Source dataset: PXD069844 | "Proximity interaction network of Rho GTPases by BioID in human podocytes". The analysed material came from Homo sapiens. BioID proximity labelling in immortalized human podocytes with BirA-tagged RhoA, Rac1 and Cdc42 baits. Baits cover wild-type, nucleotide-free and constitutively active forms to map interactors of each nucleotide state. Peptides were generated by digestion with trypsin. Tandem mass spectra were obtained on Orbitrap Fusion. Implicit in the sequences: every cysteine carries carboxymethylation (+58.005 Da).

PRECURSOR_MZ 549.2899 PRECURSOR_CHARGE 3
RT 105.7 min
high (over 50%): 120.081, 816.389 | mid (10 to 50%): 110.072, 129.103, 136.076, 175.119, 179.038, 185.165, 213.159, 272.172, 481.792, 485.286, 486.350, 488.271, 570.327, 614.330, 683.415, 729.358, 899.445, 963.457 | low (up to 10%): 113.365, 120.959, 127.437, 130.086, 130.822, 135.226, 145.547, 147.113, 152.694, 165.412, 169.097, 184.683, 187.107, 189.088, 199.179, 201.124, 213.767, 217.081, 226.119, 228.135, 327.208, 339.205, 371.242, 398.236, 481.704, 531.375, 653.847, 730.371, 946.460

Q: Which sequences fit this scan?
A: LVGSVNLFSDENVPR
Confidence: 0.99

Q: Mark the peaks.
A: y7 at 816.389 | imm F at 120.081 | y5 at 614.330 | a2 at 185.165 | y8 at 963.457 | y6 at 729.358 | y4 at 485.286 | y2 at 272.172 | y1 at 175.119 | b7 at 683.415 | b6 at 570.327 | b2 at 213.159 | b4-H2O at 339.205 | internal-SV at 187.107 | internal-NL at 228.135 | y3 at 371.242 | internal-SV-H2O at 169.097

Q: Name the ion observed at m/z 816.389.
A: For m/z 816.389, the assignment is y7: the last 7 residues (SDENVPR), charge 1+.

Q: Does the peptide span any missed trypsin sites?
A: No missed cleavages.

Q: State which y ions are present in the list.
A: y1, y2, y3, y4, y5, y6, y7 and y8.